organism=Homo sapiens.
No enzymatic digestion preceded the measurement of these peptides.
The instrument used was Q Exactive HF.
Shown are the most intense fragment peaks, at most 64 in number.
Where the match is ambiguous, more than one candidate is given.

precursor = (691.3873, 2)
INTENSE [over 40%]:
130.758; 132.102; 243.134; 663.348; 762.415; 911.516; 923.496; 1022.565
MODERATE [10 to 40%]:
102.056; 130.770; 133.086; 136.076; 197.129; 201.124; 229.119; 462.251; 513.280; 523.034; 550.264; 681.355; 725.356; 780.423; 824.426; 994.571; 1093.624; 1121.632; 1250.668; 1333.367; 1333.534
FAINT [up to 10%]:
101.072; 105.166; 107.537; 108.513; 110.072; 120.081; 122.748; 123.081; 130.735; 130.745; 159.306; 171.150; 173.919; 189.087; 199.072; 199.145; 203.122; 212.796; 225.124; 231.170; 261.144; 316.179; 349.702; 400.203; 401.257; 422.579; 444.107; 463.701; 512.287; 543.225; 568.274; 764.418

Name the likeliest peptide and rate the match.
- REVQPDVVVVEL (very strong, 99%)

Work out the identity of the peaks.
132.102 y1 +L, 261.144 y2 +E, 513.280 b4, 725.356 b6 +PD, 824.426 b7 +V, 923.496 b8 +V, 462.251 b8^2, 1022.565 b9 +V, 1121.632 b10 +V, 1250.668 b11 +E, 243.134 y2-H2O, 994.571 a9, 101.072 immonium Q, 102.056 immonium E

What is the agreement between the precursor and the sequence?
Calculated m/z: 691.3879; error: -0.9 ppm.

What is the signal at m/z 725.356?
The ion b6 gives the peak at m/z 725.356; it corresponds to the first 6 residues (REVQPD), charge 1+.

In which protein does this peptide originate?
TraB domain-containing protein (TRABD, Q9H4I3), residues 96 to 107.

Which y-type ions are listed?
y1 and y2.